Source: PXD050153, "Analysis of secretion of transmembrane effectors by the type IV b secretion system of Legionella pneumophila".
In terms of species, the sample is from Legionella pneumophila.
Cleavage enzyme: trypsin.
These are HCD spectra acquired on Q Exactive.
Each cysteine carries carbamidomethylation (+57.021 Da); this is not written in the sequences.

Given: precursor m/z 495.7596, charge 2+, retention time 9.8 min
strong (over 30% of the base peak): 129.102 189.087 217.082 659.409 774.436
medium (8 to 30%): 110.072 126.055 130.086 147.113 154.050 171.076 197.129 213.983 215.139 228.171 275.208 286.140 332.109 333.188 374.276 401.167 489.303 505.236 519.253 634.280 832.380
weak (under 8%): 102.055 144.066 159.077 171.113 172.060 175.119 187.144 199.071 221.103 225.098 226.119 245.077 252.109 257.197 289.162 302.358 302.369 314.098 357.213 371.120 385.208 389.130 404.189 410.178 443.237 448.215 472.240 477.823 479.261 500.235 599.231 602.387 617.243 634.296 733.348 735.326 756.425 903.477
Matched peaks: 147.113: y1; 275.208: y2; 374.276: y3; 489.303: y4; 602.387: y5; 659.409: y6; 774.436: y7; 903.477: y8; 217.082: b2; 332.109: b3; 389.130: b4; 617.243: b6; 129.102: y1-H2O; 130.086: y1-NH3; 257.197: y2-H2O; 756.425: y7-H2O; 443.237: y8-H2O(2+); 199.071: b2-H2O; 314.098: b3-H2O; 371.120: b4-H2O; 599.231: b6-H2O; 189.087: a2; 171.113: int. GL; 228.171: int. VK; 245.077: int. ED; 286.140: int. DGL; 385.208: int. GLDV; 401.167: int. DGLD; 102.055: immonium E
Possible peptides:
1) SEDGLDVKK (prob. 0.99)
PTMs: none | Molecular formula: C41H71N11O17 | Monoisotopic mass: 989.5029 Da | Mass error: +1.7 ppm | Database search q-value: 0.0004 | Organism: Legionella pneumophila | Measured neutral mass: 989.505 Da
Probable second peptide in the scan: ELASHNPTDADSAR, charge 3, m/z 495.23; its peaks: 175.119: y1; 333.188: y3; 448.215: y4; 519.253: y5; 634.280: y6; 735.326: y7; 832.380: y8